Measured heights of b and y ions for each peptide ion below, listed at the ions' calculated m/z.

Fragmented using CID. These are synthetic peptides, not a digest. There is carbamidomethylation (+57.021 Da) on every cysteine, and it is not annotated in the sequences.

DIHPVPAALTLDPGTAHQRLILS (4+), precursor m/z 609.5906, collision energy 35
219.134 30 y2
229.118 30 b2
330.179 40 b6++
365.698 20 b7++
366.177 130 b3
398.231 20 y11+++
401.216 90 b8++
433.764 30 y7++
436.574 10 y12+++
445.302 20 y4
457.758 310 b9++
463.230 20 b4
469.283 20 y8++
474.268 30 y13+++
508.282 509 b10++
519.806 40 y9++
545.646 140 y15+++
548.317 629 y10++
562.298 100 b5
564.824 130 b11++
569.325 110 y16+++
569.634 50 b17+++
593.004 70 y17+++
596.844 490 y11++
601.403 799 y5
622.338 40 b12++
625.355 40 y18+++
654.357 759 y12++
658.377 40 y19+++
659.351 10 b6
664.353 40 b19+++
670.864 30 b13++
699.375 30 b14++
702.048 50 b20+++
710.899 829 y13++
729.462 50 y6
730.388 180 b7
736.415 50 y21+++
739.743 80 b21+++
749.899 40 b15++
761.423 999 y14++
777.438 80 b22+++
785.417 30 b16++
801.425 370 b8
817.965 130 y15++
853.947 40 b17++
866.521 10 y7
914.509 120 b9
917.976 10 b18++
1015.557 20 b10

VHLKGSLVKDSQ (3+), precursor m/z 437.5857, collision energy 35
147.076 75 y1
234.108 45 y2
237.135 403 b2
288.653 45 y5++
311.687 15 b6++
345.195 104 y6++
349.135 15 y3
350.219 104 b3
368.229 134 b7++
388.711 60 y7++
417.763 164 b8++
477.230 209 y4
478.314 89 b4
481.811 119 b9++
535.335 45 b5
537.811 999 y10++
539.324 119 b10++
576.299 283 y5
582.840 343 b11++
606.341 403 y11++
622.367 30 b6
689.383 45 y6
735.451 45 b7
833.436 89 y8
834.520 45 b8

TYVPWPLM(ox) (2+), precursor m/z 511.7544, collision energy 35
166.053 150 y1
265.118 330 b2
279.137 60 y2
364.187 480 b3
376.190 999 y3
461.239 110 b4
562.269 100 y4
647.319 749 b5
659.322 799 y5
744.372 30 b6
758.391 100 y6
857.456 250 b7
921.454 10 y7

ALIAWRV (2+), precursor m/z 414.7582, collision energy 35
185.128 500 b2
274.187 50 y2
298.213 280 b3
322.698 360 y5++
356.219 240 b6++
369.250 290 b4
379.240 30 y6++
460.267 430 y3
531.304 490 y4
555.329 30 b5
644.388 999 y5
711.430 90 b6

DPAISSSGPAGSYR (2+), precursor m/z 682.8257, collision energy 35
213.087 30 b2
284.124 320 b3
338.182 20 y2
397.208 260 b4
397.693 80 y8++
425.214 40 y3
482.236 100 y4
484.240 180 b5
484.725 30 y10++
541.267 40 y11++
553.273 80 y5
571.272 60 b6
576.786 70 y12++
625.312 120 y13++
650.326 400 y6
658.304 100 b7
707.347 360 y7
715.326 80 b8
794.379 210 y8
881.411 230 y9
883.416 70 b10
940.437 20 b11
968.443 999 y10
1027.469 20 b12
1081.527 120 y11
1152.564 10 y12
1190.532 10 b13

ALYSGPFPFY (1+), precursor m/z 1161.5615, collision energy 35
329.150 20 y2
426.202 639 y3
492.245 20 b5
573.271 160 y4
589.298 20 b6
670.324 549 y5
727.345 589 y6
736.366 529 b7
814.377 999 y7
833.419 50 b8
977.440 529 y8
980.488 709 b9
1090.524 10 y9

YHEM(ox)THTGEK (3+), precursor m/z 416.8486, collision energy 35
147.113 139 y1
286.145 83 y5++
289.107 55 b4++
301.130 833 b2
333.177 139 y3
336.669 139 y6++
339.631 55 b5++
408.161 444 b6++
410.187 250 y7++
430.172 111 b3
434.225 416 y4
458.685 83 b7++
474.708 638 y8++
487.195 139 b8++
543.238 916 y9++
551.717 999 b9++
571.283 55 y5
672.331 28 y6
678.255 28 b5